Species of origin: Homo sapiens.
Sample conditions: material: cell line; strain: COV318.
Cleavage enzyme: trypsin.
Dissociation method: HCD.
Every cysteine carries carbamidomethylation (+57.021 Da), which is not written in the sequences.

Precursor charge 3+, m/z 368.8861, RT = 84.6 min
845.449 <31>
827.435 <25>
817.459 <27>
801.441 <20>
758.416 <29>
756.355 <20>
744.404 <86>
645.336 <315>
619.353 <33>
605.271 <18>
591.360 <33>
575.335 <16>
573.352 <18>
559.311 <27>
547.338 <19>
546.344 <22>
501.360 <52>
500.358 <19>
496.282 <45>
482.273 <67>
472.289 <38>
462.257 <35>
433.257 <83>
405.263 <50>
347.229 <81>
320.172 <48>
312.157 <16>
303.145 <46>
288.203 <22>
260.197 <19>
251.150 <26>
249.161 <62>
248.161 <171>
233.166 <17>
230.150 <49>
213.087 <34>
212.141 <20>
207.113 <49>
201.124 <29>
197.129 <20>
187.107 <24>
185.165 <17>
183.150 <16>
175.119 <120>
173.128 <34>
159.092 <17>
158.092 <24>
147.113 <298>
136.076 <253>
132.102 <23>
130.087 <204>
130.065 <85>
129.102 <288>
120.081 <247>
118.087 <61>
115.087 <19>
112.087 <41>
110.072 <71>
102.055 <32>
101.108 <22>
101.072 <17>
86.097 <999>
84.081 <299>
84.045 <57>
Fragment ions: 147.113 (y1+), 248.161 (y2+), 347.229 (y3+), 462.257 (y4+), 559.311 (y5+), 496.282 (y8++), 433.257 (b3+), 546.344 (b4+), 758.416 (b6+), 129.102 (y1-H2O+), 130.087 (y1-NH3+), 230.150 (y2-H2O+), 249.161 (a2+), 405.263 (a3+), 173.128 (int VT-CO), 201.124 (int VT), 213.087 (int PD), 312.157 (int PDV), 320.172 (int YR), 482.273 (int RLPD), 84.081 (Imm-K-NH3), 86.097 (Imm-L/I), 101.108 (Imm-K), 112.087 (Imm-R-NH3), 136.076 (Imm-Y)
ID: LYRLPDVTK, high, 99%
Modified residues: none | Chemical formula: C51H85N13O14 | Calculated mass: 1103.6339 Da | Precursor mass error: +2.3 ppm | Matched intensity: 64% | Backbone bonds with an ion: 7 of 8 | Protein's organism: Homo sapiens | Residues whose order the peaks leave open: Y2-R3